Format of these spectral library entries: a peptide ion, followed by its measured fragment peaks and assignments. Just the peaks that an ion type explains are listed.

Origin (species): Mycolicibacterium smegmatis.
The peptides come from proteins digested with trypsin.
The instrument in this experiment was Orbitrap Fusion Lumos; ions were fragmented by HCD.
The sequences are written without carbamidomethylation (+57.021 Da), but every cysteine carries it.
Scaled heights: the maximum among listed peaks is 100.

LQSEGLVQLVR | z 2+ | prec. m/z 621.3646
175.118 15 y1
225.122 24 b2-NH3
242.148 54 b2
329.180 8 b3
515.328 14 y4
555.812 11 y10-H2O²⁺
614.395 19 y5
784.500 38 y7
913.543 22 y8
1000.572 100 y9
Confidence: very high, 99%

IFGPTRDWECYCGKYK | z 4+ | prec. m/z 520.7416
159.091 15 imm. W
186.123 6 internal GK
233.164 85 a2
261.159 16 b2
310.175 17 y2
489.710 26 y7²⁺
495.290 24 y4
509.216 10 internal YCGK
588.258 50 y13³⁺
607.265 100 y14³⁺
655.320 53 y5
785.357 8 internal PTRDWE
818.382 39 y6
881.883 45 y13²⁺
910.394 55 y14²⁺
978.412 38 y7
1107.455 10 y8
Confidence: very high, 99%

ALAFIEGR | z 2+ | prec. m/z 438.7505
120.080 10 imm. F
157.133 100 a2
175.118 8 y1
185.128 52 b2
191.117 11 internal AF-CO
219.112 9 internal AF
232.139 20 y2
237.636 4 y4²⁺
256.165 15 b3
311.171 5 y5²⁺
344.156 4 y3-NH3
361.182 17 y3
474.265 27 y4
621.333 32 y5
692.370 83 y6
Confidence: very high, 99%